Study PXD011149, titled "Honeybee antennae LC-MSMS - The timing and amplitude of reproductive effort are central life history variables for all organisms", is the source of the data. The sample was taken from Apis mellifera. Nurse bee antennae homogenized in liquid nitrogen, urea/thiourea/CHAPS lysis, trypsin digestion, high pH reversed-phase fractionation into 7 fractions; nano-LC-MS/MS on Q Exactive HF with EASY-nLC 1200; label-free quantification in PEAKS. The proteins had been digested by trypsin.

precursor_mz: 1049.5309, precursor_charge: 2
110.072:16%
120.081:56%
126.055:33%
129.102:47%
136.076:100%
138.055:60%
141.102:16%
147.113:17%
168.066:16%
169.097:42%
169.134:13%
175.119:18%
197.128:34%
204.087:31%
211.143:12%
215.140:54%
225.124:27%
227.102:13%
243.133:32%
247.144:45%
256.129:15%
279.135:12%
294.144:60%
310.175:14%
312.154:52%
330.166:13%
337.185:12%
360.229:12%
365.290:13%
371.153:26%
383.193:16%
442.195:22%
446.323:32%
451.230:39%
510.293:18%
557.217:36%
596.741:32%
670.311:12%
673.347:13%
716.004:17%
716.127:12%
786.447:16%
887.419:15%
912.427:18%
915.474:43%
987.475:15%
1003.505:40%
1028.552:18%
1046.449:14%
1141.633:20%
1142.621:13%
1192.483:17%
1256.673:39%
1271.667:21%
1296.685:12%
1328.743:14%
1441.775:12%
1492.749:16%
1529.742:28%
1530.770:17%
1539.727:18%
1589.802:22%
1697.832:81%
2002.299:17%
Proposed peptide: ELSAPASDADLLELYSLYK
Chance of being right: 0.99
Mods: none
Calculated mass: 2097.0518 Da
Error: -2.2 ppm
Matched intensity: 43%
Bonds covered: 12 of 18
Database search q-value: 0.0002
Protein: Acyl-CoA-binding protein (411272, A0A7M7GWC9)
Position in protein: 16-34
Organism: Apis mellifera
Precursor neutral mass: 2097.047 Da
Order taken from the database: E1-L2, P5-A9, S16-L17
Assigned peaks:
  147.11 y1
  310.18 y2
  510.29 y4
  673.35 y5
  786.45 y6
  915.47 y7
  1028.55 y8
  1141.63 y9
  1256.67 y10
  1697.83 y15
  243.13 b2
  330.17 b3
  129.10 y1-H2O
  225.12 b2-H2O
  312.15 b3-H2O
  383.19 b4-H2O
  215.14 a2
  256.13 internal-SAP
  371.15 internal-PASD
  442.20 internal-PASDA
  557.22 internal-PASDAD
  136.08 immonium Y